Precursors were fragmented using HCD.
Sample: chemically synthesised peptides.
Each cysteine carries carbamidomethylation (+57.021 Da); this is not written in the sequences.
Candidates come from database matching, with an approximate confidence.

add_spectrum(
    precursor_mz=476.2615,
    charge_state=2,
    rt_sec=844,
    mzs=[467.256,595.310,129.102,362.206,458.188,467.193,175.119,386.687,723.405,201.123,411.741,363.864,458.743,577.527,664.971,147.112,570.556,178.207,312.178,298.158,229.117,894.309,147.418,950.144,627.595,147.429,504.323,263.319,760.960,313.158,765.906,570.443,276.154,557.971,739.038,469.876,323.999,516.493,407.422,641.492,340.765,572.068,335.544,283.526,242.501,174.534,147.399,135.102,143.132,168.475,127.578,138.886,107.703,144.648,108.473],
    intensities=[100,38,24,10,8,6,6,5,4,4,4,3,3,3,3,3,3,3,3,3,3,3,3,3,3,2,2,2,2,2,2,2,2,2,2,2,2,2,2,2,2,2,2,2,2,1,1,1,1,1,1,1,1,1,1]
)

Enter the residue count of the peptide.
It contains 7 residues.

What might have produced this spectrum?
  EVKPWHR: probable, 95%

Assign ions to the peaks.
y1 at 175.119, y2 at 312.178, y4 at 595.310, y4++ at 298.158, y5 at 723.405, y5++ at 362.206, y6++ at 411.741, b2 at 229.117, a2 at 201.123, precursor-H2O++ at 467.256